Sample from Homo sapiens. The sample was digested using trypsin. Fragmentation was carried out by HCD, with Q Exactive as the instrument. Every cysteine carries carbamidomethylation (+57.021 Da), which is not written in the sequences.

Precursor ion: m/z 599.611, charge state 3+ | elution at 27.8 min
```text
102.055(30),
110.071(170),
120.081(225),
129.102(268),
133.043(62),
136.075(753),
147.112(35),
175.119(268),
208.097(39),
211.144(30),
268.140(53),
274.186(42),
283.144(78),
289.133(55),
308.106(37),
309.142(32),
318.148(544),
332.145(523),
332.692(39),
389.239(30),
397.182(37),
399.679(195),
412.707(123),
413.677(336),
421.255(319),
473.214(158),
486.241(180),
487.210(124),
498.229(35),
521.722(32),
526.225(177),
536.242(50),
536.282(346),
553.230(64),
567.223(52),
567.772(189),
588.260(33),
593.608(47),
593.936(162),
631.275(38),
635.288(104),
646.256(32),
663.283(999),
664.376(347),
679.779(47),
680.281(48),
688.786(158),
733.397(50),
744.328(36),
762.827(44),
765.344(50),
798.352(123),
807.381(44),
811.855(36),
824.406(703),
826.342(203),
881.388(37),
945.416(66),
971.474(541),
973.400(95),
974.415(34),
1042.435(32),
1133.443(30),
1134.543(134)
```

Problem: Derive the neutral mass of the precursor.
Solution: 1795.811 Da, where the mass equals 3 times (m/z − 1.00728).

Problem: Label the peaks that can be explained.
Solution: 663.283 (b5); 136.075 (immonium Y); 824.406 (y6); 971.474 (y7); 332.145 (b5++); 664.376 (y5); 536.282 (y4); 413.677 (b6++); 421.255 (y3); 175.119 (y1); 120.081 (immonium F); 826.342 (b6); 567.772 (y8++); 486.241 (y7++); 526.225 (b4); 110.071 (immonium H); 593.936 (prec-NH3+++); 688.786 (b10++); 1134.543 (y8); 487.210 (b7++); 798.352 (a6); 412.707 (y6++); 635.288 (a5); 133.043 (immonium C(cam)); 289.133 (internal CK); 268.140 (b2); 567.223 (b8++); 765.344 (y11++); 680.281 (b10-H2O++ M+1); 593.608 (prec-H2O+++); 679.779 (b10-H2O++); 807.381 (y6-NH3); 274.186 (y2); 332.692 (y5++); 631.275 (b9++); 397.182 (b3); 308.106 (internal FC); 811.855 (b12++); 498.229 (a4); 646.256 (b5-NH3); 102.055 (immonium E); 1133.443 (b8)

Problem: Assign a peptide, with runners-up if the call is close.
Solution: (pyro)-QREEHYFCKDFVR
Estimated confidence: very strong, 99%
Lower-ranked matches: none close

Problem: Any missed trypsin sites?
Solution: Cleavage did not occur after R2 and K9; the total is 2.

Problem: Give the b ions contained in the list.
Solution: b2, b3, b4, b5, b6, b7, b8, b9, b10 and b12.